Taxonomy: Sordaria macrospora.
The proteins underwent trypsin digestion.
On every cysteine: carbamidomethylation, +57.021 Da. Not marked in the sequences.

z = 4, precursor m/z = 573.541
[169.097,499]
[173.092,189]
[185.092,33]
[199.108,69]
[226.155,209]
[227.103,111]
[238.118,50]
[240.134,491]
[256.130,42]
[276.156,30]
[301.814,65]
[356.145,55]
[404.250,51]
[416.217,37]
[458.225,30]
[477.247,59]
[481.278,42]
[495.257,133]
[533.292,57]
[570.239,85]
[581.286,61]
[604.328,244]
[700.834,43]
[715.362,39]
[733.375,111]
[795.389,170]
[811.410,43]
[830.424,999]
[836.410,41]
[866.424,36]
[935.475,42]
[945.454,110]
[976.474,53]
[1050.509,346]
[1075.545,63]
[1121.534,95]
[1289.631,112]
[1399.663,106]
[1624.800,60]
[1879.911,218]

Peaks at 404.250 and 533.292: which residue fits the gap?
Taking the difference yields 129.042, in agreement with glutamate (E), residue mass 129.043.

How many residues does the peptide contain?
22 amino acid residues.

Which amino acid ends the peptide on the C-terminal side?
Lysine (K).

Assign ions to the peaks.
276.156 is y2 +EK; 404.250 is y3 +K; 533.292 is y4 +E; 604.328 is y5 +A; 733.375 is y6 +E; 830.424 is y7 +P; 945.454 is y8 +D; 1399.663 is y12; 1624.800 is y14 +PK; 1879.911 is y17 +PSA; 173.092 is b2 +TA; 715.362 is y6-H2O; 169.097 is int(AP); 185.092 is int(PS); 199.108 is int(PE-CO); 226.155 is int(PK); 227.103 is int(PE); 238.118 is int(APS-H2O); 240.134 is int(APA); 256.130 is int(APS); 356.145 is int(PEE); 458.225 is int(EAEK); 481.278 is int(PSAPK); 495.257 is int(PAAPSA); 570.239 is int(PEEVD)

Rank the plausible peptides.
1) TAPAAPSAPKPEEVDPEAEKEK, probability 99%

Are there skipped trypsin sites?
1 missed, following K20.

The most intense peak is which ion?
m/z 830.424 is due to y7, that is, the last 7 residues (PEAEKEK), charge 1+.